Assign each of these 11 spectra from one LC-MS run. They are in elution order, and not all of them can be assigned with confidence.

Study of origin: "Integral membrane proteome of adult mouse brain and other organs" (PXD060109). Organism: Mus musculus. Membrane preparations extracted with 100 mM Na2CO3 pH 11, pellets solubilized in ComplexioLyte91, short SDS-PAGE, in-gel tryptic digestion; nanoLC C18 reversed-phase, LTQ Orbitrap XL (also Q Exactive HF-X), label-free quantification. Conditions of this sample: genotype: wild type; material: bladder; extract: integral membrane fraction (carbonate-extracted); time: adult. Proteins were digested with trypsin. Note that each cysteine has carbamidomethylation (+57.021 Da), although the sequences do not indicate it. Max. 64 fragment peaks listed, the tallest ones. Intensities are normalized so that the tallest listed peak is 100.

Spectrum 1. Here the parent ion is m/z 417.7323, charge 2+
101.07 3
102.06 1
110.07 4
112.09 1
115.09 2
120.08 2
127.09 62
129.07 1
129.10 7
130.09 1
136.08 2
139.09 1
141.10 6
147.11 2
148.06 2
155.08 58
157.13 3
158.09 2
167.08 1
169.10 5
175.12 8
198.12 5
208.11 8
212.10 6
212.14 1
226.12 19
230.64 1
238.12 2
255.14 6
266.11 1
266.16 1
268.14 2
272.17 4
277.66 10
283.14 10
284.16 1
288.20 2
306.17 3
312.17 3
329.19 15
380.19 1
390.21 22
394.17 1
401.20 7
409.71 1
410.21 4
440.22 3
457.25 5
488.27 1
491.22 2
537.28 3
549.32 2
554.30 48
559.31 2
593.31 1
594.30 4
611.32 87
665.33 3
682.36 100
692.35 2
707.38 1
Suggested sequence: no reliable match
Neutral mass: 833.450 Da

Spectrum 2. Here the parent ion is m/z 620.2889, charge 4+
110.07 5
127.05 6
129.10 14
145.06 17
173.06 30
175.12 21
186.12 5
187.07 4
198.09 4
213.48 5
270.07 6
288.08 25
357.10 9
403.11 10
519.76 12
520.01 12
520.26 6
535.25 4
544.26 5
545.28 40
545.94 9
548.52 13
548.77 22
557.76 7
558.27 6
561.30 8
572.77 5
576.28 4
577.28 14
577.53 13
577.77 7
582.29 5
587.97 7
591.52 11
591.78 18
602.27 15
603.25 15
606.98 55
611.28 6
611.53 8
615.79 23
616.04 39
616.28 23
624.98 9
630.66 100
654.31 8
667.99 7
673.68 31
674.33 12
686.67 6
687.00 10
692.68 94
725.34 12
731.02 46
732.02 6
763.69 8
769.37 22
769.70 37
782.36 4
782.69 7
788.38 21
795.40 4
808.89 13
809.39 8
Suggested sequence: no peptide assigned
Neutral mass: 2477.126 Da

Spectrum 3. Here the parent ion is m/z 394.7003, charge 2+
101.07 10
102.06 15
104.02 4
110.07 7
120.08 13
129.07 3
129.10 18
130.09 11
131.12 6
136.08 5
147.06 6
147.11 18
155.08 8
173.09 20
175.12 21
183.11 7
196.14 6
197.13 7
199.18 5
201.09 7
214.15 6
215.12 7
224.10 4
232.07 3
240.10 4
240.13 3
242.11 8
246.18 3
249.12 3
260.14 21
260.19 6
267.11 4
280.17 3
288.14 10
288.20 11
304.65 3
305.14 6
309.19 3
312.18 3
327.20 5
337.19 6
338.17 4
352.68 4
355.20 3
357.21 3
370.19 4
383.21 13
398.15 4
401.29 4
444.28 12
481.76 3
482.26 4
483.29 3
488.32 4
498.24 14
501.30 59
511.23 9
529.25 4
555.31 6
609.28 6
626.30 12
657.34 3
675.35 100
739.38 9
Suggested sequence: no peptide assigned
Neutral mass: 787.386 Da
Several fragments fit a peptide of similar m/z: AEQLLQDAHR, charge 3, m/z 394.21; its peaks: 175.12 = y1, 201.09 = b2, 312.18 = y2, 383.21 = y3, 498.24 = y4, 555.31 = b5, 626.30 = y5, 739.38 = y6

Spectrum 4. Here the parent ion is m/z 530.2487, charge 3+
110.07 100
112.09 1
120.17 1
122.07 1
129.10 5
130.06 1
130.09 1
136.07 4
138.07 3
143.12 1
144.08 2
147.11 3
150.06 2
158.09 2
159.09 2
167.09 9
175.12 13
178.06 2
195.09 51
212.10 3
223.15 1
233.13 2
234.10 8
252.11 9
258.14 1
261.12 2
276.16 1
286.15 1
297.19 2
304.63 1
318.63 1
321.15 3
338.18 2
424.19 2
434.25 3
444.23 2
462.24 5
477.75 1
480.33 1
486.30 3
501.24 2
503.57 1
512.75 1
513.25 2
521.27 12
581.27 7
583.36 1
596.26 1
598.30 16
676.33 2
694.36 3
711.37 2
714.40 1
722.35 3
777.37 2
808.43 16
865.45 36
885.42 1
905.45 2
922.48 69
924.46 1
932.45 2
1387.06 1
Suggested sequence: unassigned
Neutral mass: 1587.724 Da
Several fragments fit a peptide of similar m/z: HGGPLPYYR, charge 2, m/z 530.27; its peaks: 175.12 = y1, 195.09 = b2, 252.11 = b3, 338.18 = y2, 462.24 = b5, 598.30 = y4, 808.43 = y6, 865.45 = y7, 922.48 = y8

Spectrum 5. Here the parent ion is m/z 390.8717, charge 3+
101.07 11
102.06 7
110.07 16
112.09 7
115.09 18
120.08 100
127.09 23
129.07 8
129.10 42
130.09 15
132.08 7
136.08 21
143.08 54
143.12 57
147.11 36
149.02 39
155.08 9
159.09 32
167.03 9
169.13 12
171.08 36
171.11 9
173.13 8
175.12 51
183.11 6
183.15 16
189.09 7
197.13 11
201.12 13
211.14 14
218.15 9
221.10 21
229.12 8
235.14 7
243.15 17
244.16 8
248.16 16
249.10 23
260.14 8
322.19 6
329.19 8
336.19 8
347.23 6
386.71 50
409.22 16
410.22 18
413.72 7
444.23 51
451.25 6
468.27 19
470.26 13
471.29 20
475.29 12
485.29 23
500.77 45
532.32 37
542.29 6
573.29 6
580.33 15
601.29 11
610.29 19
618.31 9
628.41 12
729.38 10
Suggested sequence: no reliable match
Neutral mass: 1169.593 Da

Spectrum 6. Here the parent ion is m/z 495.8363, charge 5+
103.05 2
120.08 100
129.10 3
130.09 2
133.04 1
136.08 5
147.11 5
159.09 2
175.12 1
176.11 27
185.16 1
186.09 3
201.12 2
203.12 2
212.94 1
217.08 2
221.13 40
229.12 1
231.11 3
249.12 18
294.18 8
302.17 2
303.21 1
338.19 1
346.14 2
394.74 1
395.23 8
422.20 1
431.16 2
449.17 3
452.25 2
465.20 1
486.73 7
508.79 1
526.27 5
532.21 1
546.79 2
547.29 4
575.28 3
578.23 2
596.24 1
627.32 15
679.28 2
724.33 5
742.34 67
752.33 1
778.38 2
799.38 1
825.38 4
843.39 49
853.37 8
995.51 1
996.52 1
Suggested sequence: unassigned
Neutral mass: 2474.145 Da
Several fragments fit a peptide of similar m/z: FTDTMTFK, charge 2, m/z 495.73; its peaks: 147.11 = y1, 249.12 = b2, 294.18 = y2, 395.23 = y3, 465.20 = b4, 526.27 = y4, 596.24 = b5, 627.32 = y5, 742.34 = y6, 843.39 = y7

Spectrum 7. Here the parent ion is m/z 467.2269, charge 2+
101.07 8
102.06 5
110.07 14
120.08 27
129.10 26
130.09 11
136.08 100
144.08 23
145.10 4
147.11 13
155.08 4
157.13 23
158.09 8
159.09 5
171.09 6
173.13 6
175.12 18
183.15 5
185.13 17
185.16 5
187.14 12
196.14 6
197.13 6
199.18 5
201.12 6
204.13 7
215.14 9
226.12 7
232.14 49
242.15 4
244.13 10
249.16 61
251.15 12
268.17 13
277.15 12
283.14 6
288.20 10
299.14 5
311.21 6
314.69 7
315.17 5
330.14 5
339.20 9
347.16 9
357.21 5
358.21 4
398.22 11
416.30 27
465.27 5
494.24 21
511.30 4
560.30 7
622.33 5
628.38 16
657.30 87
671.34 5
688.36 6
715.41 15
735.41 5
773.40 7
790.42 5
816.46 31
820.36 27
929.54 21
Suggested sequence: no confident match
Neutral mass: 932.439 Da
Several fragments fit a peptide of similar m/z: IAATILTSPDLRK, charge 3, m/z 466.95; its peaks: 147.11 = y1, 185.13 = b2, 357.21 = b4, 416.30 = y3, 628.38 = y5, 715.41 = y6, 816.46 = y7, 929.54 = y8

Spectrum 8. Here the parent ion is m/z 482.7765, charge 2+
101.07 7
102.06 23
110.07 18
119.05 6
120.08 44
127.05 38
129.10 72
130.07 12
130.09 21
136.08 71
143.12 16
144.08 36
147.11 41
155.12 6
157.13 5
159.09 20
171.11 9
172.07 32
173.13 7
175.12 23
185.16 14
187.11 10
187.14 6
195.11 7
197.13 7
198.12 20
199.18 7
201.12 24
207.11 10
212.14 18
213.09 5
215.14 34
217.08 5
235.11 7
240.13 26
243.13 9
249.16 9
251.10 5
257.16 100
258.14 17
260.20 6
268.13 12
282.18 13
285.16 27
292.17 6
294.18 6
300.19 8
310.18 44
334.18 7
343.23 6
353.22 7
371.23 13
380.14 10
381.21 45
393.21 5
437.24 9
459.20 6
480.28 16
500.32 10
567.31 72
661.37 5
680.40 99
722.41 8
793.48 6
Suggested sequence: GINLTVYGK (prob. 45%) / anything else (prob. 55%)
Neutral mass: 963.538 Da
Marked peaks: 147.11 = y1, 567.31 = y5, 680.40 = y6, 171.11 = b2, 285.16 = b3, 129.10 = y1-H2O, 130.09 = y1-NH3, 187.11 = y2-NH3, 268.13 = b3-NH3, 381.21 = b4-NH3, 143.12 = a2, 257.16 = a3, 173.13 = internal TV-CO, 187.14 = internal LT-CO, 197.13 = internal LT-H2O, 201.12 = internal TV, 215.14 = internal LT, 136.08 = Y immonium

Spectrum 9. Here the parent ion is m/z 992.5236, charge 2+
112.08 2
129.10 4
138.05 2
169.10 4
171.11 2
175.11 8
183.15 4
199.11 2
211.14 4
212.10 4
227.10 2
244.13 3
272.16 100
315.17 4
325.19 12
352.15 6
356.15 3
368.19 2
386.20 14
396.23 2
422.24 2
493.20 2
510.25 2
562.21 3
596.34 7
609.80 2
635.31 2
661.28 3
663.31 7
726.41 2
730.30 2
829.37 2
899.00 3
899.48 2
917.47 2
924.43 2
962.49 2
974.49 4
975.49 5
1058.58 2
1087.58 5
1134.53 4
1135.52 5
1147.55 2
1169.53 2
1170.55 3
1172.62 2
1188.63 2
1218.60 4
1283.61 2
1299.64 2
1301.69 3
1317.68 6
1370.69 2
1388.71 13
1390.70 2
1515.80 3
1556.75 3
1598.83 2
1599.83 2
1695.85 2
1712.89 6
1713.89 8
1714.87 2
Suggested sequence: unknown
Neutral mass: 1983.033 Da

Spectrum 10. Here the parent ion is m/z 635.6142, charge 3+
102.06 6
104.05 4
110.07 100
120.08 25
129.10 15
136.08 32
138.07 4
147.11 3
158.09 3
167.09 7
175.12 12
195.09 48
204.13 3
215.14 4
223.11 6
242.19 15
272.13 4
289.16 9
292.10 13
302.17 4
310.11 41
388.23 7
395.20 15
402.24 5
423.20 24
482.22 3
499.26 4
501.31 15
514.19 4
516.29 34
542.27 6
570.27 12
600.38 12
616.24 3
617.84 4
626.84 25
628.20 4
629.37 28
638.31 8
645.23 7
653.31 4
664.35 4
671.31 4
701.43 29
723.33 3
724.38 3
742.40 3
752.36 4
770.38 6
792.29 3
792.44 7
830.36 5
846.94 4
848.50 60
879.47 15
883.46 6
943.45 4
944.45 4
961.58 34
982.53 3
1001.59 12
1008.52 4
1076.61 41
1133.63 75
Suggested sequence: no peptide assigned
Neutral mass: 1903.821 Da
Several fragments fit a peptide of similar m/z: HGDIFTVLVGGR, charge 2, m/z 635.85; its peaks: 175.12 = y1, 195.09 = b2, 289.16 = y3, 310.11 = b3, 388.23 = y4, 423.20 = b4, 501.31 = y5, 570.27 = b5, 600.38 = y6, 671.31 = b6, 701.43 = y7, 770.38 = b7, 848.50 = y8, 883.46 = b8, 961.58 = y9, 982.53 = b9, 1076.61 = y10, 1133.63 = y11

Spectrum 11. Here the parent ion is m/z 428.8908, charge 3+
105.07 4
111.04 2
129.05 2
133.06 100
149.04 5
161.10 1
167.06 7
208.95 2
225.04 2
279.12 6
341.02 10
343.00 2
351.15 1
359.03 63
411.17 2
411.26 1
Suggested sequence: not identified
Neutral mass: 1283.651 Da